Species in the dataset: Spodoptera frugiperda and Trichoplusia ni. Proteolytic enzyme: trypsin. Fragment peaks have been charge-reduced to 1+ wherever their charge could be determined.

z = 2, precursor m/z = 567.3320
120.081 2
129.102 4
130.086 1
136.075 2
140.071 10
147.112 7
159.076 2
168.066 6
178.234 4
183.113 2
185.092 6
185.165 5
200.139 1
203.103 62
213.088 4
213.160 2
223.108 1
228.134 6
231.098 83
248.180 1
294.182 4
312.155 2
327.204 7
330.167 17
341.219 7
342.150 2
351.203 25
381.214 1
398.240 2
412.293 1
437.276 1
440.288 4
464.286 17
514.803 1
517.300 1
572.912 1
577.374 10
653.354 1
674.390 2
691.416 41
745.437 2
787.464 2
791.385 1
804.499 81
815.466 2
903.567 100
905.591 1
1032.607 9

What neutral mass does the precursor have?
Applying (m/z − 1.00728) × 2 yields 1132.649 Da.

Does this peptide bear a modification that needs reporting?
No modification to report.

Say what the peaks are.
147.112 -> y1 +K, 294.182 -> y2 +F, 351.203 -> y3 +G, 464.286 -> y4 +L, 577.374 -> y5 +L, 691.416 -> y6 +N, 804.499 -> y7 +L, 903.567 -> y8 +V, 1032.607 -> y9 +E, 231.098 -> b2 +TE, 330.167 -> b3 +V, 129.102 -> y1-H2O, 130.086 -> y1-NH3, 674.390 -> y6-NH3, 213.088 -> b2-H2O, 312.155 -> b3-H2O, 653.354 -> b6-NH3, 203.103 -> a2, 185.165 -> int VL-CO, 200.139 -> int LN-CO, 213.160 -> int VL, 228.134 -> int LN, 327.204 -> int VLN, 341.219 -> int LNL, 398.240 -> int NLLG, 440.288 -> int VLNL, 120.081 -> Imm-F

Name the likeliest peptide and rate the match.
TEVLNLLGFK
How sure: very strong, 99%

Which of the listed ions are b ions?
b2 and b3.